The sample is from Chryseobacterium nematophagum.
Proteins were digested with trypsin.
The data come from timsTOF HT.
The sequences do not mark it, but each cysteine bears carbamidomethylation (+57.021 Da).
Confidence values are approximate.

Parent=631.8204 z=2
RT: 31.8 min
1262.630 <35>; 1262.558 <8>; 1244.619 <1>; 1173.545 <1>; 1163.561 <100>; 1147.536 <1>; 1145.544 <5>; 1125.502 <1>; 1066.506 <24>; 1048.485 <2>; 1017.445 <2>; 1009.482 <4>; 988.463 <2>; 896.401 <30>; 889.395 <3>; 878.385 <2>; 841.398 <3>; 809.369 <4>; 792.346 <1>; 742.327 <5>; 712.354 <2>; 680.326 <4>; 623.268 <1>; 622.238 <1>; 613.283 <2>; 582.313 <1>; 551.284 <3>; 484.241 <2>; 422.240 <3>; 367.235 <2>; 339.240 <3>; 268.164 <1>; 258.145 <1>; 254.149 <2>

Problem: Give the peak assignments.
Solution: 422.240 = y3 +FQK, 551.284 = y4 +E, 680.326 = y5 +E, 809.369 = y6 +E, 896.401 = y7 +S, 1009.482 = y8 +I, 1066.506 = y9 +G, 1163.561 = y10 +P, 254.149 = b3 +VPG, 367.235 = b4 +I, 712.354 = b7 +SEE, 841.398 = b8 +E, 988.463 = b9 +F, 258.145 = y2-17, 792.346 = y6-17, 878.385 = y7-18, 1145.544 = y10-18, 339.240 = a4, 1262.630 = precursor, 268.164 = PGI internal, 484.241 = PGISE internal, 613.283 = PGISEE internal

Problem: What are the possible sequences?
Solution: VPGISEEEFQK, 0.99